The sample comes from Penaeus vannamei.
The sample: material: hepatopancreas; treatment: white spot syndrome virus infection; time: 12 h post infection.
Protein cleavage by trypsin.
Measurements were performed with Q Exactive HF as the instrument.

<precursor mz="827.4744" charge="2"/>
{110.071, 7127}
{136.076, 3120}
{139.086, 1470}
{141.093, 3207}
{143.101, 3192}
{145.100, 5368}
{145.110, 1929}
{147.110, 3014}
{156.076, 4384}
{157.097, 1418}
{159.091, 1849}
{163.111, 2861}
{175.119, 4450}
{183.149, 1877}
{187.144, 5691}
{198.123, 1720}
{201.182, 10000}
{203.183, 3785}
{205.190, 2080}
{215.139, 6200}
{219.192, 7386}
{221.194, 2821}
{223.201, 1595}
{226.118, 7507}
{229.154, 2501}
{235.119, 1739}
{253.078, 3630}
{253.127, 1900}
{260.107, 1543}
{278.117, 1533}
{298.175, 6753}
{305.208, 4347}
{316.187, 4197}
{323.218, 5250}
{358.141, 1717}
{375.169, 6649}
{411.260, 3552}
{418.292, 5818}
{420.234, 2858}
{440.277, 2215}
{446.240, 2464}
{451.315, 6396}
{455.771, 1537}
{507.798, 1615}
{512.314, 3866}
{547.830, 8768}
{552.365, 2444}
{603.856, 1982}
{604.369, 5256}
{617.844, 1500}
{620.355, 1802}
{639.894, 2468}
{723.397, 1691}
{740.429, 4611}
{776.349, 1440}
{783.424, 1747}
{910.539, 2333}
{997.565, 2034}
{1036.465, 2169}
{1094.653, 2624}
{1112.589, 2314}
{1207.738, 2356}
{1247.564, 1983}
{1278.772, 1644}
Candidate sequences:
- TLTIIDSGIGMTK[+304.2054] | 99%
Modified residues: an iTRAQ 8-plex tag on K13
Chemical formula: C65[13C]7H128N17[15N]O23S
Mass error: +1.0 ppm
Share of listed intensity explained: 24%
Backbone bonds with an ion: 8 of 12
Observed mass: 1652.934 Da
Order not fixed by the main ion series: T1-L2, G8-I9, G10-M11
Peak labels: b3-H2O at 298.175, y1 at 451.315, b2 at 215.139, a2 at 187.144, y4 at 740.429, b3 at 316.187, b4-H2O at 411.260, y2 at 552.365, y6 at 910.539, y8 at 1112.589, y7 at 997.565, b8-H2O at 783.424, y4-NH3 at 723.397, y6++ at 455.771